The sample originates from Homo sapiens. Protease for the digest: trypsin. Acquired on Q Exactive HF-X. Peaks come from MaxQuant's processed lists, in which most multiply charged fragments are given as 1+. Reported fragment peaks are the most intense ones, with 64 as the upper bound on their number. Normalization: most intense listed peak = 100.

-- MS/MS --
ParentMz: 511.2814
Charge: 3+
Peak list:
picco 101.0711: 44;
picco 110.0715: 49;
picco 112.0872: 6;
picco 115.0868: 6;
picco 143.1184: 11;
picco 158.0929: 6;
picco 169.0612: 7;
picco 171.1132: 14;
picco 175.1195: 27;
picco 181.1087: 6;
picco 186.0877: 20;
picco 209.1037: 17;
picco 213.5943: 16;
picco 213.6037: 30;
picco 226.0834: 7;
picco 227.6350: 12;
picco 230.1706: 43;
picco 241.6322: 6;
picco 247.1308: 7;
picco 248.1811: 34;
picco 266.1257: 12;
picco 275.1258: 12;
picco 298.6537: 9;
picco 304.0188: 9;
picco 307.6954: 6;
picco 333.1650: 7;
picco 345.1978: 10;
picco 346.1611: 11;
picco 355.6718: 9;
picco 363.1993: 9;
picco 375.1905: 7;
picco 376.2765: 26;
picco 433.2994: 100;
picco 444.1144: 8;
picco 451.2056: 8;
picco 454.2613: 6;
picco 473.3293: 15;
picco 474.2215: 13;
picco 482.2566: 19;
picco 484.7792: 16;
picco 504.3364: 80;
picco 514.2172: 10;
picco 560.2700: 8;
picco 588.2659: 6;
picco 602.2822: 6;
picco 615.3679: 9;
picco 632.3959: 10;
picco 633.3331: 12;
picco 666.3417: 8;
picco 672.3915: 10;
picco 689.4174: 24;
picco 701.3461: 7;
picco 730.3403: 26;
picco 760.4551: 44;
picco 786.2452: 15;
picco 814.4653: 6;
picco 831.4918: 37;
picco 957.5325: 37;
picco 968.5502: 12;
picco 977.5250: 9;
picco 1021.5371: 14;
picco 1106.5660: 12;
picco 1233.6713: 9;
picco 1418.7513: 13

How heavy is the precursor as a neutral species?
The value is 1530.822 Da, the product of (m/z − 1.00728) and 3.

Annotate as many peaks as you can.
376.2765 → y_1 +K(tmt)
433.2994 → y_2 +G
504.3364 → y_3 +A
632.3959 → y_4 +Q
689.4174 → y_5 +G
760.4551 → y_6 +A
831.4918 → y_7 +A
968.5502 → y_8 +H
484.7792 → y_8(2+)
1233.6713 → y_11 +GAH
1418.7513 → y_13 +GQ
171.1132 → b_2 +LG
701.3461 → b_7
615.3679 → y_4-17
672.3915 → y_5-17
814.4653 → y_7-17
143.1184 → a_2
158.0929 → int. GQ-28
181.1087 → int. AH-28
186.0877 → int. GQ
209.1037 → int. AH
247.1308 → int. HH-28
266.1257 → int. GAH
275.1258 → int. HH
346.1611 → int. AHH
101.0711 → imm. Q
110.0715 → imm. H
230.1706 → tag ion

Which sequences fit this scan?
LGQGAHHAAGQAGK(tmt) - 0.99

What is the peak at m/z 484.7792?
The identity of the m/z 484.7792 peak is y_8(2+): the last 8 residues (HAAGQAGK), charge 2+.